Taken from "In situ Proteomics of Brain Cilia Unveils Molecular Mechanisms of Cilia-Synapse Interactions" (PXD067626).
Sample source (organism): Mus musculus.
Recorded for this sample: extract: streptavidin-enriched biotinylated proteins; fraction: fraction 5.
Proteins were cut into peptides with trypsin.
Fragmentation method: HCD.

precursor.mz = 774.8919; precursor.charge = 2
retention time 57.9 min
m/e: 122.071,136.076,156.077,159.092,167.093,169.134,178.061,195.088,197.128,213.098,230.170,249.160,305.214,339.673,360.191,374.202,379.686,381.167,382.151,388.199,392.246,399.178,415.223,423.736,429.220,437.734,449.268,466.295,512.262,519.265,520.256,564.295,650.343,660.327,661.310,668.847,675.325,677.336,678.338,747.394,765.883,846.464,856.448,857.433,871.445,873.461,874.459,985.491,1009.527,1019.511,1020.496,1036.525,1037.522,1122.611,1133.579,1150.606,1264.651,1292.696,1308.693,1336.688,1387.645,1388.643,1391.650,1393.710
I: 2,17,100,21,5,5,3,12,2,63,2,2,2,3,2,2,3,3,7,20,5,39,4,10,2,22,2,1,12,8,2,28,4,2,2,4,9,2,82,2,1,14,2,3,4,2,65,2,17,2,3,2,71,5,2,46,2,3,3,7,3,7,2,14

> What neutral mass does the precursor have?
1547.769 Da, obtained as 2 × (m/z − 1.00728).

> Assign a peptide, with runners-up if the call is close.
[TMTpro]-SGDNPVYIWGH
Match confidence: firm

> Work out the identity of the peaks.
136.076	immonium Y
156.077	y1
159.092	immonium W
169.134	internal PV-CO
195.088	y2-H2O
197.128	internal PV
213.098	y2
305.214	intact tag
360.191	internal PVY
381.167	y3-H2O
392.246	b1
399.178	y3
449.268	b2
512.262	y4
520.256	internal YIWG
564.295	b3
650.343	a4
660.327	b4-H2O
661.310	b4-NH3
675.325	y5
678.338	b4
765.883	p-H2O^2+
846.464	a6
856.448	b6-H2O
857.433	b6-NH3
871.445	y7
874.459	b6
985.491	y8
1009.527	a7
1019.511	b7-H2O
1020.496	b7-NH3
1037.522	b7
1122.611	a8
1133.579	b8-NH3
1150.606	b8
1308.693	a9
1336.688	b9
1393.710	b10

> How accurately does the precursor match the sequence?
m/z calculated: 774.8919. Resulting error: -0.1 ppm.

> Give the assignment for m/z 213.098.
The ion y2 gives the peak at m/z 213.098; it corresponds to the last 2 residues (GH), charge 1+.